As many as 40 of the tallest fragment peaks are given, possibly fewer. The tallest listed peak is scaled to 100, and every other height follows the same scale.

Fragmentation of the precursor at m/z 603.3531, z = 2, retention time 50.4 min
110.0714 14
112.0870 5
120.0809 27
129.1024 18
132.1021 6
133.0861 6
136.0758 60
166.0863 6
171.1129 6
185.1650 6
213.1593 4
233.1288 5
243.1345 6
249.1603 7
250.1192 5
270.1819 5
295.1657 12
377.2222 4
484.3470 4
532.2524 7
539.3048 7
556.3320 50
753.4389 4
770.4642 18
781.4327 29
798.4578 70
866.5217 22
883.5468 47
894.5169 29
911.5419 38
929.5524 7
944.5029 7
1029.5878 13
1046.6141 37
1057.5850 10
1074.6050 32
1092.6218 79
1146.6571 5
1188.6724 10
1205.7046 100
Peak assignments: y1 +I 132.10 | y2 +Y 295.17 | b4 556.33 | b6 +LE 798.46 | b7 +L 911.54 | b8 +Y 1074.61 | b4-NH3 539.30 | b6-NH3 781.43 | b7-NH3 894.52 | b8-NH3 1057.59 | a6 770.46 | a7 883.55 | a8 1046.61 | precursor 1205.70 | LE internal 243.13 | imm(R-NH3) 112.09 | imm(Y) 136.08
Best match: RRKDLELYI 0.99
Calculated monoisotopic mass: 1204.6928 Da; Mass error: -1.0 ppm; Intensity explained: 67%; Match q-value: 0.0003; Protein: Focadhesin (FOCAD, Q5VW36); Species: Homo sapiens; Observed mass: 1204.692 Da

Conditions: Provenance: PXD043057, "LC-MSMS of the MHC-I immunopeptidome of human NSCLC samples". The origin of the sample is Homo sapiens. Experimental condition: material: lung tumor tissue; clinical group: non-small cell lung carcinoma; extract: MHC class I immunoprecipitation (W6/32), eluted peptides. Protease treatment was omitted before the peptides were measured. The data come from orbitrap.